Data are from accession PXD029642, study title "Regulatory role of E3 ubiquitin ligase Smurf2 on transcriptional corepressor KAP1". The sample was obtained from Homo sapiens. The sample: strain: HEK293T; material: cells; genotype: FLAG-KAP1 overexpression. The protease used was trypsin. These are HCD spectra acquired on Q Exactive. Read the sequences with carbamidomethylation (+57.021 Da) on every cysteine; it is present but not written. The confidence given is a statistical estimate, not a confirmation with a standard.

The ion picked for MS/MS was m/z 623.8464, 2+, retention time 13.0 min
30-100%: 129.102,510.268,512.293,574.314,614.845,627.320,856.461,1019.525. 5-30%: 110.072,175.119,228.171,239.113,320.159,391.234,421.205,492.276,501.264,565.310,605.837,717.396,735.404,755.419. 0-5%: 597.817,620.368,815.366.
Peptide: VKYTKDHTVR
Confidence: 99%
Modified residues: none; Formula: C55H91N17O16; Calculated mass: 1245.6830 Da; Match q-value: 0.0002; Precursor neutral mass: 1245.678 Da; Stretches of unproven order: H7-V9
What each peak is: 175.119: y1, 512.293: y4, 627.320: y5, 755.419: y6, 856.461: y7, 1019.525: y8, 510.268: y8^2, 574.314: y9^2, 228.171: b2, 391.234: b3, 492.276: b4, 735.404: b6, 501.264: y8-18^2, 565.310: y9-18^2, 717.396: b6-18, 614.845: parent-18^2, 239.113: int HT, 110.072: Imm-H